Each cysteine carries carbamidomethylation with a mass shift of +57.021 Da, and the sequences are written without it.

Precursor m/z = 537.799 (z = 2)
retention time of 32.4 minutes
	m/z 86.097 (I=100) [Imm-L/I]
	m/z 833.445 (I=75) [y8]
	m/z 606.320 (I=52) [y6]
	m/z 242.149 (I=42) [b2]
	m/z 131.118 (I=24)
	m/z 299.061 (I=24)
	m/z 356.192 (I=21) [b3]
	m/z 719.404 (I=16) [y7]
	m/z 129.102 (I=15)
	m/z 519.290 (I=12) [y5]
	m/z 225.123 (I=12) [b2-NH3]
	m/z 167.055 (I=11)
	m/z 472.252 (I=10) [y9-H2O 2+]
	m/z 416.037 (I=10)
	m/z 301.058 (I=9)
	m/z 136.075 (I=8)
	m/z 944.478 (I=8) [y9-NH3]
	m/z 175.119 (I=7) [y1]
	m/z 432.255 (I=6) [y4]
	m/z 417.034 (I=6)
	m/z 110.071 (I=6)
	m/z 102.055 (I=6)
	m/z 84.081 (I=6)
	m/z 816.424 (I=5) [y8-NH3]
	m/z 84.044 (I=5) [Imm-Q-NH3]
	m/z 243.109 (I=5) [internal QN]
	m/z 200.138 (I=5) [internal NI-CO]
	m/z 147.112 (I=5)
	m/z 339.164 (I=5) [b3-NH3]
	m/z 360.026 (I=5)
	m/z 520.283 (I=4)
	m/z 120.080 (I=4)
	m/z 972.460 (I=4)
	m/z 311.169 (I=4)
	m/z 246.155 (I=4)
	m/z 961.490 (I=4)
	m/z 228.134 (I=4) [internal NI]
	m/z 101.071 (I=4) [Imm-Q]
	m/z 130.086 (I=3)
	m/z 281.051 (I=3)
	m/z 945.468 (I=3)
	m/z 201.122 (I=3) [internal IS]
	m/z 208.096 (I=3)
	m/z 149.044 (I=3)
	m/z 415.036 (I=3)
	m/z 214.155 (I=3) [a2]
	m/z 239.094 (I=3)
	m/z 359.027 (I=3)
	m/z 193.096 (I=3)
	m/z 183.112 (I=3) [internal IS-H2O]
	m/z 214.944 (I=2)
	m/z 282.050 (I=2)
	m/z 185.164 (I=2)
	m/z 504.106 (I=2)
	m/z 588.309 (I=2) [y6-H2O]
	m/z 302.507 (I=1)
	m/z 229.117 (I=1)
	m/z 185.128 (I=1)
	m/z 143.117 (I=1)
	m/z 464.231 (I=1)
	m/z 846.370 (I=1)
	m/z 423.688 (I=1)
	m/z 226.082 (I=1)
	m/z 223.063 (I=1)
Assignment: IQNISSGLSR
Assignment confidence: confident
Other possibilities: none close
Theoretical neutral mass: 1073.5829 Da | Intensity explained: 66% | Bond coverage: 6 of 9 | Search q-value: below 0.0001 | Protein match: Uncharacterized protein (A0A7M7LJE6) | Protein positions: 1174-1183 | Species: Nasonia vitripennis | Neutral mass: 1073.583 Da | Residues the ladder does not order: I1-Q2, G7-S9

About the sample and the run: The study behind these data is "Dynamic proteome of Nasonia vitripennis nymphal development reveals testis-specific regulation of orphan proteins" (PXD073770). Organism: Nasonia vitripennis. enzyme=trypsin. Measured on Q Exactive HF.